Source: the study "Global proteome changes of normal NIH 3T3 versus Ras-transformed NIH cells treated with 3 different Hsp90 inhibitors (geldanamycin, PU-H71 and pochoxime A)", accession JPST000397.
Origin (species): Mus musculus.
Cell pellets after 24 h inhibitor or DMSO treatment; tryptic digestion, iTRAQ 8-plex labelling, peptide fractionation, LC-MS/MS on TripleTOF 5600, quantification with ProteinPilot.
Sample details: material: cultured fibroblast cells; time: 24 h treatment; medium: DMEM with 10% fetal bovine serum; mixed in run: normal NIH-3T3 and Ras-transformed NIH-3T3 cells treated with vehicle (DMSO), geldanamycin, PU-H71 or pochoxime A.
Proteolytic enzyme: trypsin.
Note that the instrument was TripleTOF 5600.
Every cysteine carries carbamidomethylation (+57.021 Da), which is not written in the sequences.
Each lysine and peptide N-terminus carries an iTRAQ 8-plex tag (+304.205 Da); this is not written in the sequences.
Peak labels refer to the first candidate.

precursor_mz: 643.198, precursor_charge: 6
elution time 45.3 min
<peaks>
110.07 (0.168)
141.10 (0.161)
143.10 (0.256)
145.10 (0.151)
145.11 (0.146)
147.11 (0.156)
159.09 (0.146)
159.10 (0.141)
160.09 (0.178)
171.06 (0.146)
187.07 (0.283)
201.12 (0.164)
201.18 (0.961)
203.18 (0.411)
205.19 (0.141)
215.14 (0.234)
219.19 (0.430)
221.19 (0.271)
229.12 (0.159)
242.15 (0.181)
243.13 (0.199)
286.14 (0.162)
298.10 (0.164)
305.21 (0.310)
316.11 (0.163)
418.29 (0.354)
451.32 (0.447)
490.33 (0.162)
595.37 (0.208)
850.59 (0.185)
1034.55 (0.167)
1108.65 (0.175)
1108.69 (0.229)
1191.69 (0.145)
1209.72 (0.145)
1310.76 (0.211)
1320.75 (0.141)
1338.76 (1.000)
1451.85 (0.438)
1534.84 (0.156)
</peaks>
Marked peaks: 451.32 y1 +K | 595.37 y3 +GS | 1534.84 y12 | 418.29 b1 +I | 850.59 b2 +K | 490.33 b3++ +E | 1108.69 b4 +E | 1209.72 b5 +T | 1338.76 b6 +E | 1451.85 b7 +I | 1191.69 b5-H2O | 1320.75 b6-H2O | 1310.76 a6 | 298.10 int EGE-H2O | 316.11 int EGE | 305.21 whole tag
Ranking:
- IKEETEIIEGEVVEIQIDRPATGTGSK 90%
PTMs: only the fixed ones
Elemental formula: C147[13C]21H285N42[15N]3O56
Calculated mass: 3853.1452 Da
Intensity explained: 44%
Taxon: Mus musculus
Precursor neutral mass: 3853.144 Da